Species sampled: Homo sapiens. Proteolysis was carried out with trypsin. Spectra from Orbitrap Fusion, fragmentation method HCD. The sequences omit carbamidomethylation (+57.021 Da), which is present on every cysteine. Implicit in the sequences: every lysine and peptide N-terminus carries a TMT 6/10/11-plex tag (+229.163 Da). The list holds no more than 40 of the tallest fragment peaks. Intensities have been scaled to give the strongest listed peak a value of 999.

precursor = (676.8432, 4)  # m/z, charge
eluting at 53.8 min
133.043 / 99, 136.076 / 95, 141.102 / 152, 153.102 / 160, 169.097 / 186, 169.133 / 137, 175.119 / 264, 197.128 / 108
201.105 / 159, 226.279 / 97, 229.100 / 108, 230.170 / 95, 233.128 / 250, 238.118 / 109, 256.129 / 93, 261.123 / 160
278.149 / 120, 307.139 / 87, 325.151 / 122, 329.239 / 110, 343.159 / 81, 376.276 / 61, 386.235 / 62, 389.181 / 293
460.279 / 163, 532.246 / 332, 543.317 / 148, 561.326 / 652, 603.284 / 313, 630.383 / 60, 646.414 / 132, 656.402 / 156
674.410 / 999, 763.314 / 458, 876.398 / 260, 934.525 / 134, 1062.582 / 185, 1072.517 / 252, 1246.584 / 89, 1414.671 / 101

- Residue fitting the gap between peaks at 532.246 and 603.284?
  The difference is 71.038, which corresponds to alanine (A), residue mass 71.037.

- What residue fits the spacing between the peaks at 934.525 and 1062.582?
  It works out to 128.057, which fits glutamine (Q) (residue mass 128.059).

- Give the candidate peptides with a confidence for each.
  {"VMTIPYQPMPASSPVICAGGQDR": "99%"}

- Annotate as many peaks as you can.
  133.043: Imm-C(cam); 136.076: Imm-Y; 141.102: PA-CO internal; 169.097: PA internal; 169.133: PV-CO internal; 175.119: y1; 197.128: PV internal; 201.105: PM-CO internal; 229.100: PM internal; 230.170: tag ion; 233.128: PY-CO internal; 238.118: y4 2+; 256.129: PAS internal; 261.123: PY internal; 329.239: b1; 343.159: PASS internal; 389.181: PYQ internal; 460.279: b2; 532.246: y5; 543.317: b3-H2O; 561.326: b3; 603.284: y6; 646.414: a4; 656.402: b4-H2O; 674.410: b4; 763.314: y7; 876.398: y8; 934.525: b6; 1062.582: b7; 1072.517: y10; 1246.584: y12; 1414.671: y14